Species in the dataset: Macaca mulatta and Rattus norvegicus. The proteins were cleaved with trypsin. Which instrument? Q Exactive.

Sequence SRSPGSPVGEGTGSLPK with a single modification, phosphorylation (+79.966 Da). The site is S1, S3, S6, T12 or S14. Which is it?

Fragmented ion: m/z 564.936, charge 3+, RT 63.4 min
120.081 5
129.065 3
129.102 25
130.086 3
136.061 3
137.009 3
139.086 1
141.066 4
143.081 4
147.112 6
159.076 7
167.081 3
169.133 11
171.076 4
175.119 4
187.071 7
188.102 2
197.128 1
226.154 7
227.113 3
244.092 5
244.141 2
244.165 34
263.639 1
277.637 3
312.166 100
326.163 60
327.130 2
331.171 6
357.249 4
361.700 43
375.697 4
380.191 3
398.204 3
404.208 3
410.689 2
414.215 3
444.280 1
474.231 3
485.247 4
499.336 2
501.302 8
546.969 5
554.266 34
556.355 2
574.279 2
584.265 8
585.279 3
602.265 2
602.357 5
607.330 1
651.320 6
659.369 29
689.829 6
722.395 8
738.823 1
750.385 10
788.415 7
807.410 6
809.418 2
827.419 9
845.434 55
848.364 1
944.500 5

b3 at 331.171 and b5 at 485.247 can be matched with the modification on S6, but not with it on S3. b2 at 244.141, b3 at 331.171 and b5 at 485.247 can be matched with the modification on S6, but not with it on S1. Judged by y7 at 659.369, y8 at 788.415 and y9 at 845.434, the fit is to S6 and not to T12. So it is S6: SRSPGS[Phospho]PVGEGTGSLPK.

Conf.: 0.99
Matched peaks:
- 326.163: b7-H3PO4^2
- 845.434: y9
- 554.266: b6-H3PO4
- 244.165: y2
- 659.369: y7
- 129.102: y1-H2O
- 169.133: internal-PV-CO
- 750.385: b8-H3PO4
- 827.419: y9-H2O
- 501.302: y5
- 226.154: y2-H2O
- 187.071: internal-GE
- 788.415: y8
- 159.076: internal-GT
- 807.410: b9-H3PO4
- 147.112: y1
- 651.320: b7-H3PO4
- 331.171: b3
- 244.092: internal-GEG
- 944.500: y10
- 375.697: b8-H3PO4^2
- 357.249: y3
- 141.066: internal-GT-H2O
- 485.247: b5
- 414.215: y9-H2O^2
- 227.113: b2-NH3
- 130.086: y1-NH3
- 404.208: b9-H3PO4^2
- 277.637: b6-H3PO4^2
- 244.141: b2
- 848.364: b8
- 197.128: internal-PV
- 444.280: y4